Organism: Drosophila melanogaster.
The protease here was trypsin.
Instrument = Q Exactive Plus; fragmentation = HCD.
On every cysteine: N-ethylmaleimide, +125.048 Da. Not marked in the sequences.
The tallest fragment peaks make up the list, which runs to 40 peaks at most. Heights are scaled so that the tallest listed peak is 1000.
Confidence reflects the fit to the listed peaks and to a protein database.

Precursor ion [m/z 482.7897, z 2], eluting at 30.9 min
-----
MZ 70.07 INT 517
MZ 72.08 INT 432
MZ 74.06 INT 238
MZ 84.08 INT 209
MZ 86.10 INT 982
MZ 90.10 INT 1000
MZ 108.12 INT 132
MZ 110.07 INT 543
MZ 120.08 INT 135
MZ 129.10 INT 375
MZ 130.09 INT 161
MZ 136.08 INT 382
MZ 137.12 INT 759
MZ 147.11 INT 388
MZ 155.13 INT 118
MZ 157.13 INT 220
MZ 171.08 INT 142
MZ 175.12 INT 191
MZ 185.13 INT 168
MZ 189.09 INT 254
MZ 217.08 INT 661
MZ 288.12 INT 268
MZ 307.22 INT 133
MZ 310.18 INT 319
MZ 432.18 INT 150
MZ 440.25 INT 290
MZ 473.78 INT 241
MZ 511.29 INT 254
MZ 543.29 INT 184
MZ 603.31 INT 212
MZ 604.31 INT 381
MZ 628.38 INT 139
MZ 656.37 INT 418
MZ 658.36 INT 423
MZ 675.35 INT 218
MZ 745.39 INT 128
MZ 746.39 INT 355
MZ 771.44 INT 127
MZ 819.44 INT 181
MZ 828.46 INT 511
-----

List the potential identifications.
K(+8.01)GIFAPGTR(+10.01) (confidence 99%)

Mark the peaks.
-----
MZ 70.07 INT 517 imm P
MZ 72.08 INT 432 ?
MZ 74.06 INT 238 imm T
MZ 84.08 INT 209 ?
MZ 86.10 INT 982 imm L/I
MZ 90.10 INT 1000 ?
MZ 108.12 INT 132 ?
MZ 110.07 INT 543 ?
MZ 120.08 INT 135 imm F
MZ 129.10 INT 375 ?
MZ 130.09 INT 161 ?
MZ 136.08 INT 382 ?
MZ 137.12 INT 759 ?
MZ 147.11 INT 388 ?
MZ 155.13 INT 118 ?
MZ 157.13 INT 220 ?
MZ 171.08 INT 142 ?
MZ 175.12 INT 191 ?
MZ 185.13 INT 168 y1
MZ 189.09 INT 254 ?
MZ 217.08 INT 661 ?
MZ 288.12 INT 268 ?
MZ 307.22 INT 133 b3
MZ 310.18 INT 319 ?
MZ 432.18 INT 150 ?
MZ 440.25 INT 290 y4
MZ 473.78 INT 241 parent-18^2
MZ 511.29 INT 254 y5
MZ 543.29 INT 184 ?
MZ 603.31 INT 212 ?
MZ 604.31 INT 381 ?
MZ 628.38 INT 139 ?
MZ 656.37 INT 418 ?
MZ 658.36 INT 423 y6
MZ 675.35 INT 218 ?
MZ 745.39 INT 128 ?
MZ 746.39 INT 355 ?
MZ 771.44 INT 127 y7
MZ 819.44 INT 181 ?
MZ 828.46 INT 511 y8
-----

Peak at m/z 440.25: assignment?
Ion: y4. m/z: 440.25. Corresponds to the last 4 residues (PGTR), charge 1+.